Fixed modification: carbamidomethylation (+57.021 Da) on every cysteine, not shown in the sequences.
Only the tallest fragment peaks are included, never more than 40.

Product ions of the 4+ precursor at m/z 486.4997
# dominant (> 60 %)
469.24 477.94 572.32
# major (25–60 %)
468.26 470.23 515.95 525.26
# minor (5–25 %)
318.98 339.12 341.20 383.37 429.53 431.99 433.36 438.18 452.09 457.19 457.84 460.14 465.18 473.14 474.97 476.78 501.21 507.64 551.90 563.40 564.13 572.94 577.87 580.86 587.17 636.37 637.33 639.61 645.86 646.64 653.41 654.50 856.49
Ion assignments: {"341.20": "y(3)", "438.18": "y(4)", "452.09": "b(8)(2+)", "457.19": "y(8)(2+)", "515.95": "b(9)(2+)", "525.26": "y(5)", "572.32": "b(10)(2+)", "636.37": "y(6)-17", "645.86": "b(11)(2+)", "653.41": "y(6)"}
Peptide: GKDKPDNFQLFQSPHGK 0.99
Molecular formula: C87H131N25O26; Monoisotopic mass: 1941.9697 Da; Error: -0.0 ppm; Bonds covered: 7 of 16; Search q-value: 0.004; Protein match: Serotransferrin (TF, Q29443); Protein positions: 298-314; Organism: Bos taurus; Precursor neutral mass: 1941.970 Da; Termini: one end was not made by the enzyme; Residues the ladder does not order: G1-F8, H15-K17

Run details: The sample comes from Grouper iridovirus. Sample conditions: strain: grouper kidney (GK) cell line; material: culture supernatant (secretome); treatment: Grouper iridovirus infection; dose: MOI 0.1; time: 24 hours post infection; extract: 0.1 µm filtered, 3 kDa concentrated supernatant proteins. enzyme=trypsin. Run on LTQ Orbitrap Velos, fragmented with CID. Fragments were measured at unit resolution, so match them within 0.5 m/z.